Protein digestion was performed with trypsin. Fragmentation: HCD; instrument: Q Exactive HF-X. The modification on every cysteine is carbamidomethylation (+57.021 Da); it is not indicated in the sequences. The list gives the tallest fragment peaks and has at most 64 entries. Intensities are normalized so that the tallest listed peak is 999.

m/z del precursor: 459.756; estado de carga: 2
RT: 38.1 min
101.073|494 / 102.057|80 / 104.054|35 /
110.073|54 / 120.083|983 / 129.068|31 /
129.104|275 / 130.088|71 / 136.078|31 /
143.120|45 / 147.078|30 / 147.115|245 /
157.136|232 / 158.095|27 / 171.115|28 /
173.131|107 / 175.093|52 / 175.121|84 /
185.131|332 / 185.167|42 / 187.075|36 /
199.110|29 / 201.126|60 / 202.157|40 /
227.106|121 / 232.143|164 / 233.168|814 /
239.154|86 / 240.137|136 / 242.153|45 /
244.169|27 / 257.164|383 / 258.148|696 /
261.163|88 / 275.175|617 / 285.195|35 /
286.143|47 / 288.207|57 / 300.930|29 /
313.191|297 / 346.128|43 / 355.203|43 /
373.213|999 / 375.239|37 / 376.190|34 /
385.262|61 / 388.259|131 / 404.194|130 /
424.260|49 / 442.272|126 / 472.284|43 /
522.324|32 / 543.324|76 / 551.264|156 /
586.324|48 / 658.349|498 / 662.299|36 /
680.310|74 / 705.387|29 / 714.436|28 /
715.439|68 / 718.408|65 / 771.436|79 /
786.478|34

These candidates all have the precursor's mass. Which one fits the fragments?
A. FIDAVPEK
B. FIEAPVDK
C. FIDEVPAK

Option A.

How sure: 99%
Ions assigned: 102.06 immonium E; 120.08 immonium F; 129.10 y1-H2O; 130.09 y1-NH3; 143.12 AV-CO internal; 147.12 y1; 171.12 AV internal; 187.08 DA internal; 199.11 PE-CO internal; 227.11 PE internal; 233.17 a2; 258.15 y2-H2O; 261.16 b2; 286.14 DAV internal; 355.20 y3-H2O; 373.21 y3; 376.19 b3; 472.28 y4; 543.32 y5; 658.35 y6; 771.44 y7
Likely also present: AKVGTEIEFGDGR (3+, m/z 460.24): 175.12 y1; 232.14 y2; 404.19 y4; 551.26 y5; 586.32 b6; 680.31 y6